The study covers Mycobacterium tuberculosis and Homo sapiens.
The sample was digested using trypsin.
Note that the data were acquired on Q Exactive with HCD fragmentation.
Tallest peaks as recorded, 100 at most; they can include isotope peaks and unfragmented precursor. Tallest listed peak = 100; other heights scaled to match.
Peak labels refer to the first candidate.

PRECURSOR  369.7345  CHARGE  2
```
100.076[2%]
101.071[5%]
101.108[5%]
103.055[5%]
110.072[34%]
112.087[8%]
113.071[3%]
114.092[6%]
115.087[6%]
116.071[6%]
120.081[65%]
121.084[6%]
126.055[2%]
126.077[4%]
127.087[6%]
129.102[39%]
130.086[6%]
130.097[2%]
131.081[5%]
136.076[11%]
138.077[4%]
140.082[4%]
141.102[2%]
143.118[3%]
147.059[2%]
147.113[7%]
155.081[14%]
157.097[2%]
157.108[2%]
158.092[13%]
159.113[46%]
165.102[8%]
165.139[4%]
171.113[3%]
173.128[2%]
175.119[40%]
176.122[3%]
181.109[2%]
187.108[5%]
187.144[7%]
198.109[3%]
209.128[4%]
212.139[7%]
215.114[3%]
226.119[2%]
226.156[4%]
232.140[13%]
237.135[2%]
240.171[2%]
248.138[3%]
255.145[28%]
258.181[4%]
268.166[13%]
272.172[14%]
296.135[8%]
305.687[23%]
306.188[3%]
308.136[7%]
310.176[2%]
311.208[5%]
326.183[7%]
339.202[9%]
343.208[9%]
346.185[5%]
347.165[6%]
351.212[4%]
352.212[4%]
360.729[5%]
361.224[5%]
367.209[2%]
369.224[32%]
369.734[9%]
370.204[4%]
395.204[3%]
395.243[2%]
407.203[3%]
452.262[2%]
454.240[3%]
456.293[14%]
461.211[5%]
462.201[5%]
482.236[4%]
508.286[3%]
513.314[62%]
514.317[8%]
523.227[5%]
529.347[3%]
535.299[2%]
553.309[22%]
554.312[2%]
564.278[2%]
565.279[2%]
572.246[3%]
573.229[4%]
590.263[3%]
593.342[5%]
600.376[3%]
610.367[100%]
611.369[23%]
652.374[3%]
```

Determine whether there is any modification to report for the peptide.
Negative.

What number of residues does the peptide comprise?
A total of 7 residues.

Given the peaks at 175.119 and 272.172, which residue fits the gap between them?
The gap amounts to 97.053; the matching residue is proline (P) at residue mass 97.053.

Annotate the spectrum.
175.12 → y1 +R
272.17 → y2 +P
343.21 → y3 +A
456.29 → y4 +L
513.31 → y5 +G
610.37 → y6 +P
305.69 → y6(2+)
226.16 → b2 +KP
157.11 → y1-H2O
158.09 → y1-NH3
255.15 → y2-NH3
326.18 → y3-NH3
593.34 → y6-NH3
209.13 → b2-NH3
101.11 → a1
360.73 → p-H2O(2+)
361.22 → p-NH3(2+)
369.73 → p(2+)
268.17 → internal PGL
339.20 → internal PGLA
112.09 → imm. R-NH3
176.12 → y1 iso1
306.19 → y6(2+) iso1
514.32 → y5 iso1
611.37 → y6 iso1

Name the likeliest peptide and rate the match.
{"KPGLAPR": 0.99}

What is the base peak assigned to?
m/z 610.367 is y6: the last 6 residues (PGLAPR), charge 1+.